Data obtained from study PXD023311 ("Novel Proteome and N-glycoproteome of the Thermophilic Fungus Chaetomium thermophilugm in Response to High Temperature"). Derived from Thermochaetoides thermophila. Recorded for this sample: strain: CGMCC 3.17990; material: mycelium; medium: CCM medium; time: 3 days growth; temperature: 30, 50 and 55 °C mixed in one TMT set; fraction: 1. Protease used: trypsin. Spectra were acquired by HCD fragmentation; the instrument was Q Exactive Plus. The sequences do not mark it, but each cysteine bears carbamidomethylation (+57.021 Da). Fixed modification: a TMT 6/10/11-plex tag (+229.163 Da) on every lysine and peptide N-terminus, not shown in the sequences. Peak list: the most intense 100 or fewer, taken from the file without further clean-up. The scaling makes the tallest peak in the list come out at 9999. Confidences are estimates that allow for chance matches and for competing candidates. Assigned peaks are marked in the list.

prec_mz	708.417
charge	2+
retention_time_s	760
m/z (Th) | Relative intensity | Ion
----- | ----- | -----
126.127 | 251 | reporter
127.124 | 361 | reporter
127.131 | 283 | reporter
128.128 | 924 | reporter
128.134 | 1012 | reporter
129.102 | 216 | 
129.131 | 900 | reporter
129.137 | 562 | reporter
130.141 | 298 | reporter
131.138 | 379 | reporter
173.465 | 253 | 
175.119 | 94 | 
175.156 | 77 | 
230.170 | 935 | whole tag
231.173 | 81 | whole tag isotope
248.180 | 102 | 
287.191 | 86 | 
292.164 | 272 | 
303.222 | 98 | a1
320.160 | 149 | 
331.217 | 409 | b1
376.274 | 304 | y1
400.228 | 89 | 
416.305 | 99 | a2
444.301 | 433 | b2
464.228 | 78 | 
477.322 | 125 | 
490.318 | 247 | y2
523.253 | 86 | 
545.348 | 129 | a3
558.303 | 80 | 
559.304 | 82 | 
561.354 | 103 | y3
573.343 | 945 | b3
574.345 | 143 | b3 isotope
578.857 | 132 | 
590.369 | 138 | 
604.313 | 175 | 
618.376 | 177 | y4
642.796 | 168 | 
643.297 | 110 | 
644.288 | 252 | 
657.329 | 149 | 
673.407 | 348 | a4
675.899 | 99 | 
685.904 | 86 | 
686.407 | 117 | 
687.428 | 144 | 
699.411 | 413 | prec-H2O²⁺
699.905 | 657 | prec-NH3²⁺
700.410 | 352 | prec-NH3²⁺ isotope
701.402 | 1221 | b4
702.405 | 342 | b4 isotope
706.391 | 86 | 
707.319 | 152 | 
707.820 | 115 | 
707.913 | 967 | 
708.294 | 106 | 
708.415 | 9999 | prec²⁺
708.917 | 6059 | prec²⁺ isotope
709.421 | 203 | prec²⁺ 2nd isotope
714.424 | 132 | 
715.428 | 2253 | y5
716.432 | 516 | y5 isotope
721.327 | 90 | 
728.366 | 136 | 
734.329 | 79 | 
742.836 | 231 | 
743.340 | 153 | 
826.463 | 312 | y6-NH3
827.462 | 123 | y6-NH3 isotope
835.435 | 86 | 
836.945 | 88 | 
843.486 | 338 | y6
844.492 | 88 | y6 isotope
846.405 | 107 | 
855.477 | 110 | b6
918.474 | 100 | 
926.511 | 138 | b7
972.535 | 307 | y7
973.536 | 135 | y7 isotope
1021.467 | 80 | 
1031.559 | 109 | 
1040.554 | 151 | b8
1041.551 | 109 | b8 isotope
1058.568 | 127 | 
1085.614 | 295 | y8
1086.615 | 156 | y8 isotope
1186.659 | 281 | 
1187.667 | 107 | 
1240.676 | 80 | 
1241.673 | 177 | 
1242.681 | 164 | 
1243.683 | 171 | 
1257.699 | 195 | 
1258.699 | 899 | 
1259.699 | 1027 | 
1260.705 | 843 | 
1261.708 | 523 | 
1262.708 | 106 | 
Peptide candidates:
1. TLEQPGANK, 0.99
Modifications: only the fixed ones | Chemical formula: C56[13C]8H108N14[15N]2O19 | Bond coverage: 8 of 8 | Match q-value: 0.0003 | From protein: Calcium channel YVC1-like C-terminal transmembrane domain-containing protein (CTHT_0036450, G0S7D3) | Location: 178-186 | Taxon: Chaetomium thermophilum | Order taken from the database: none